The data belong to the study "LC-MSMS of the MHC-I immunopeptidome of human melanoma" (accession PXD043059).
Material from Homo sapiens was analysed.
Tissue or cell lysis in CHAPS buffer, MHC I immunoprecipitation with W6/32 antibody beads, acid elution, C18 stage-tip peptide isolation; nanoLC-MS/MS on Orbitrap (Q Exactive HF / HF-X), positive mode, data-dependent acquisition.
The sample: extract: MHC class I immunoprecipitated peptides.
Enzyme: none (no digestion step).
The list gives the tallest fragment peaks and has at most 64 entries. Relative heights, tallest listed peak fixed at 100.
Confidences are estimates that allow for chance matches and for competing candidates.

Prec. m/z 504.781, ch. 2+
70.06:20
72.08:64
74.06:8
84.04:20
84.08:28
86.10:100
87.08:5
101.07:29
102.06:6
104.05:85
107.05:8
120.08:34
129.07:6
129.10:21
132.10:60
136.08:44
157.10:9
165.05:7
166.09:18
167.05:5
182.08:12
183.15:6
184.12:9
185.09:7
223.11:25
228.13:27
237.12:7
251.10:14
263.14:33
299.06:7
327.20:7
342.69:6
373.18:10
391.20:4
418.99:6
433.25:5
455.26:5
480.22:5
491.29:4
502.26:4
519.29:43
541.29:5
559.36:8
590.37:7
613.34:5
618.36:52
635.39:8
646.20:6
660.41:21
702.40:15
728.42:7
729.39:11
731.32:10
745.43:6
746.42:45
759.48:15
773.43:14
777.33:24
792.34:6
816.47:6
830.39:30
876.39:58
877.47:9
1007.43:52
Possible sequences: {"KYVGAVQML": "99%"}
Matched intensity: 58%
Bonds covered: 4 of 8
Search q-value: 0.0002
From protein: Sorting nexin-29 (SNX29, Q8TEQ0)
Species: Homo sapiens
Order not shown by the fragments: K1-A5
What each peak is: {"V immonium": 72.08, "Q-NH3 immonium": 84.04, "K-NH3 immonium": 84.08, "L/I immonium": 86.10, "Q immonium": 101.07, "M immonium": 104.05, "internal GA": 129.07, "internal VG-CO": 129.10, "y1": 132.10, "Y immonium": 136.08, "internal VG": 157.10, "internal VQ": 228.13, "y2": 263.14, "internal VGAV": 327.20, "y3": 391.20, "a5": 491.29, "b5-NH3": 502.26, "b5": 519.29, "a6": 590.37, "b6": 618.36, "b7-H2O": 728.42, "b7-NH3": 729.39, "b7": 746.42, "b8": 877.47}